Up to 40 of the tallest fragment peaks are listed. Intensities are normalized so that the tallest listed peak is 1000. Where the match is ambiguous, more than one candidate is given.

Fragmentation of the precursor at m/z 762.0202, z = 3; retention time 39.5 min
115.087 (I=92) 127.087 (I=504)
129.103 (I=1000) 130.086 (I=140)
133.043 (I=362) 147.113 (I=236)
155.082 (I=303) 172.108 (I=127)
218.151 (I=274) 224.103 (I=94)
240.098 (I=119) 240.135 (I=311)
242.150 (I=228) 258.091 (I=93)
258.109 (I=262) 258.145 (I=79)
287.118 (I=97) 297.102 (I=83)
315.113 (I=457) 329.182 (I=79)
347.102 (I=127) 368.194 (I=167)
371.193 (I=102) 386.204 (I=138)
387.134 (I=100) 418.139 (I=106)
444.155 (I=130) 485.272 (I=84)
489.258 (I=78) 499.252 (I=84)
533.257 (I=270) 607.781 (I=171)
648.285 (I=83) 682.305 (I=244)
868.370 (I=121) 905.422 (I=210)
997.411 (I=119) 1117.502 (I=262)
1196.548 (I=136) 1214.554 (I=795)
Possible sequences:
1. GPC(+57.02)EGAIQEKPPDGSLDGEEAK - 90%
Chemical formula: C94H150N26O38S
Precursor mass error: +2.7 ppm
Bond coverage: 10 of 21
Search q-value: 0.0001
Species: Mus musculus
Order not fixed by the main ion series: G1-P2, G5-K10, P12-D13, G14-L16, G18-E20
Fragment matches: y1 (147.113) | y2 (218.151) | y5 (533.257) | y6 (648.285) | y9 (905.422) | y11 (1117.502) | y12 (1214.554) | y12²⁺ (607.781) | b2 (155.082) | b3 (315.113) | b4 (444.155) | y1-H2O (129.103) | y1-NH3 (130.086) | y3-H2O (329.182) | y12-H2O (1196.548) | b3-H2O (297.102) | a2 (127.087) | a3 (287.118) | internal QE-H2O (240.098) | internal EK-H2O (240.135) | internal IQ (242.150) | internal PC(+57.02) (258.091) | internal QE (258.109) | internal EK (258.145) | internal C(+57.02)EG (347.102) | internal QEK-H2O (368.194) | internal IQE (371.193) | internal QEK (386.204) | internal PC(+57.02)E (387.134) | internal C(+57.02)EGA (418.139) | Imm-C(cam) (133.043)

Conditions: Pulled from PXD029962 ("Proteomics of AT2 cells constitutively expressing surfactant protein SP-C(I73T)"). Derived from Mus musculus. Conditions of this sample: strain: C57BL/6J; material: isolated lung alveolar type 2 cells; genotype: wild type (WT/CreERT). The sample was digested using trypsin. Instrument: Q Exactive HF; fragmentation: HCD.